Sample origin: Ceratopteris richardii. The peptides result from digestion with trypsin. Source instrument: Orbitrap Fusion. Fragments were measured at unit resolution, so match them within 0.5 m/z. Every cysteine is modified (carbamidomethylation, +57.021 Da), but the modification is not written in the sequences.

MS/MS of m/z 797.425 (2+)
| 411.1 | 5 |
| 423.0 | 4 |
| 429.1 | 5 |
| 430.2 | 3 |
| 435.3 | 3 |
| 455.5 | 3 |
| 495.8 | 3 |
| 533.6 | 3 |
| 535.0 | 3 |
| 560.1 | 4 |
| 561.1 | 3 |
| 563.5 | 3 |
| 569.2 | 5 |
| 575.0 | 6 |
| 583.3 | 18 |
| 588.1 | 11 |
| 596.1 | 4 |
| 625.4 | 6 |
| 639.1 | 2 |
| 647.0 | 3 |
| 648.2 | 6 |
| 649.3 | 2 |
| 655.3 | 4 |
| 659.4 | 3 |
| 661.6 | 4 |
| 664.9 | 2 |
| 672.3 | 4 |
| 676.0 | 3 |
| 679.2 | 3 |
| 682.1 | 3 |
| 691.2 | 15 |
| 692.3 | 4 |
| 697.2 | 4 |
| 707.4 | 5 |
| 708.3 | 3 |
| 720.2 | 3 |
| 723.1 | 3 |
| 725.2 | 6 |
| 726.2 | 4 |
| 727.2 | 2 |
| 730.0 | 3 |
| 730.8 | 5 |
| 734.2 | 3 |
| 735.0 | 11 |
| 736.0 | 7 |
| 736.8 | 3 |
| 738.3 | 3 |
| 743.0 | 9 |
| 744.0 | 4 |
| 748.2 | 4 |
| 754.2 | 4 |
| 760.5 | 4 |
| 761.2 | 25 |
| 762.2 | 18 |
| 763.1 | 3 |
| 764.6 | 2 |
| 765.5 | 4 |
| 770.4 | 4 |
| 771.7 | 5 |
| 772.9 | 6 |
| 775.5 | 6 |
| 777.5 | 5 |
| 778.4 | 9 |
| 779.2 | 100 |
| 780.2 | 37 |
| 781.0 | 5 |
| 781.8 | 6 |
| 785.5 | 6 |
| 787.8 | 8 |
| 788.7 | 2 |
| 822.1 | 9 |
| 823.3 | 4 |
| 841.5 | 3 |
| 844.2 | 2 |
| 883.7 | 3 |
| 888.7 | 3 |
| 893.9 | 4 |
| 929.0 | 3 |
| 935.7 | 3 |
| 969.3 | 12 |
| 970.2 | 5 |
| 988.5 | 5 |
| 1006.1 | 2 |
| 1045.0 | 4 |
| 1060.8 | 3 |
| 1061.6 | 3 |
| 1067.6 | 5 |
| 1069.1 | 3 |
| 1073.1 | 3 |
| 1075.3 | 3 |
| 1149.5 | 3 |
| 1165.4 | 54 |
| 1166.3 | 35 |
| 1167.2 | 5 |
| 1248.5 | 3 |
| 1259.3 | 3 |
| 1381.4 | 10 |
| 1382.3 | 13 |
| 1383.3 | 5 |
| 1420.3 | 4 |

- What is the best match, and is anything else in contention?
  1) LVSEPVFSFWLNR	confident, 99%

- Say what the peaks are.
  {"y4": 588.1, "y5": 735.0, "y6": 822.1, "y7": 969.3, "y9": 1165.4, "y9(2+)": 583.3, "y11": 1381.4, "y11(2+)": 691.2, "b4": 429.1, "b7-H2O": 754.2, "y6 isotope": 823.3, "y7 isotope": 970.2, "y9 isotope": 1166.3}